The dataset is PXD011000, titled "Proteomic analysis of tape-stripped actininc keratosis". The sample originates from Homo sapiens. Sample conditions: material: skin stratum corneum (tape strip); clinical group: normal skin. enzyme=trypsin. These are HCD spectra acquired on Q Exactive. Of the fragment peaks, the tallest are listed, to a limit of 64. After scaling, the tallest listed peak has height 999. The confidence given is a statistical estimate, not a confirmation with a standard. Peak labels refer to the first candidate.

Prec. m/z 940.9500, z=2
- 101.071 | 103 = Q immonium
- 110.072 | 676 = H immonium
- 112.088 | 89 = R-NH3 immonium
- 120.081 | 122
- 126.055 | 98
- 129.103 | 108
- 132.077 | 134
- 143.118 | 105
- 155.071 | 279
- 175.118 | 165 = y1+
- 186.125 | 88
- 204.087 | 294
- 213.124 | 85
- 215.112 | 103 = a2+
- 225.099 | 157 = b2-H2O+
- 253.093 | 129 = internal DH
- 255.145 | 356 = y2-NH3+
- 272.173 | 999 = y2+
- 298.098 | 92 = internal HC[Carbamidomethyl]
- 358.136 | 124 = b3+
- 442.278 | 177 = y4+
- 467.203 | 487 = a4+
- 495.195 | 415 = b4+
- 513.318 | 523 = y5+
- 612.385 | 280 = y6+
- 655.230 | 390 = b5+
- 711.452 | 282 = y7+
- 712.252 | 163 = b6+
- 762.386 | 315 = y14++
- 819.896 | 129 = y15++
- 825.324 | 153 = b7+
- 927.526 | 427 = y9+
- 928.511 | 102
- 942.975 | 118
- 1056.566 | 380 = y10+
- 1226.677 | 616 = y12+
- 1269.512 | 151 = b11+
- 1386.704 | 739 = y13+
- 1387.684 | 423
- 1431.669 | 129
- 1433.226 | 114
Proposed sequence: [Carbamidomethyl]-GQDHC[Carbamidomethyl]GIESEVVAGIPR
Probability correct: 0.70